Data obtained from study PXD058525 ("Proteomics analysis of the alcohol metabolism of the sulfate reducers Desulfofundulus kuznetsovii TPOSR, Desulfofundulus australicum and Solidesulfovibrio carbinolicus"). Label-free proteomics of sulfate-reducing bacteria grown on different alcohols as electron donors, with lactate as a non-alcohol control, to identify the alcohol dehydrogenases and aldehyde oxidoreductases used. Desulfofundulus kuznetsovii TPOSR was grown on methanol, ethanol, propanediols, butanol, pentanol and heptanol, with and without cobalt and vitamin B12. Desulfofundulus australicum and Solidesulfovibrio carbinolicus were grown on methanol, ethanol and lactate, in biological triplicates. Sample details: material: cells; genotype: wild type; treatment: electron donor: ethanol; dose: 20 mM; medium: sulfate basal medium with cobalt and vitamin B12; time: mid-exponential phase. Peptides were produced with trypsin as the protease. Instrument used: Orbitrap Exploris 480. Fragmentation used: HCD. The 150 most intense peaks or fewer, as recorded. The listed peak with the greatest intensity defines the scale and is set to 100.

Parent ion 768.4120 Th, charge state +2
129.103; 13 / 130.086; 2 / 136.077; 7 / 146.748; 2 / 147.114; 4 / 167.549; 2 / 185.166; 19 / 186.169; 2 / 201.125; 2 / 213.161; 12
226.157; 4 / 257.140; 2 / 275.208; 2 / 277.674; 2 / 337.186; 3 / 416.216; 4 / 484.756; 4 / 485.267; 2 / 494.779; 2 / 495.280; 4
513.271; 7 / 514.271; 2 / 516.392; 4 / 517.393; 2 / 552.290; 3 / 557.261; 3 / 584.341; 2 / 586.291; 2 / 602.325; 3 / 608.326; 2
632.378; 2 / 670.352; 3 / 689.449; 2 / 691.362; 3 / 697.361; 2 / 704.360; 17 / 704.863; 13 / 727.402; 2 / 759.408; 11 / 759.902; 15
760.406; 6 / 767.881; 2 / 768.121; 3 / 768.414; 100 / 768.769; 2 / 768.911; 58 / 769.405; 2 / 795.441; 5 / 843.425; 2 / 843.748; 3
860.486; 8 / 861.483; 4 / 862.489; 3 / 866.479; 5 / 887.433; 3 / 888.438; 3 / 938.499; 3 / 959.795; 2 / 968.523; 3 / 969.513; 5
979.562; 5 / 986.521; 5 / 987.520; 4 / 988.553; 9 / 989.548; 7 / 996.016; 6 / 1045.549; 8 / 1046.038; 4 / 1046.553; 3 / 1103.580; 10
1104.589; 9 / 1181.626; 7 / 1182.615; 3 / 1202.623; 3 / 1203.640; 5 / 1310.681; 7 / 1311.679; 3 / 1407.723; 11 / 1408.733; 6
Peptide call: KPESDIAYEKLSR
P(correct): 99%
Elemental formula: C67H110N18O23
Calculated mass: 1534.7991 Da
Precursor mass error: +6.7 ppm
Cleavages seen: 7 of 12
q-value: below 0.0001
Protein match: L-glutamate gamma-semialdehyde dehydrogenase (C3Y92_01280, A0A4V0YQD7)
Residues: 331-343
Residues whose order the peaks leave open: S4-D5, E9-R13
Peak labels: 768.41: precursor(2+); 768.91: precursor(2+) iso1; 704.36: y12(2+); 759.90: precursor-NH3(2+); 704.86: y12(2+) iso1; 759.41: precursor-H2O(2+); 1407.72: y12; 136.08: imm(Y); 1310.68: y11; 1181.63: y10; 760.41: precursor-NH3(2+) iso1; 1408.73: y12 iso1; 866.48: y7; 979.56: y8; 795.44: y6; 226.16: b2; 557.26: b5; 1311.68: y11 iso1; 337.19: b3-H2O; 670.35: b6; 632.38: y5; 769.41: precursor(2+) iso2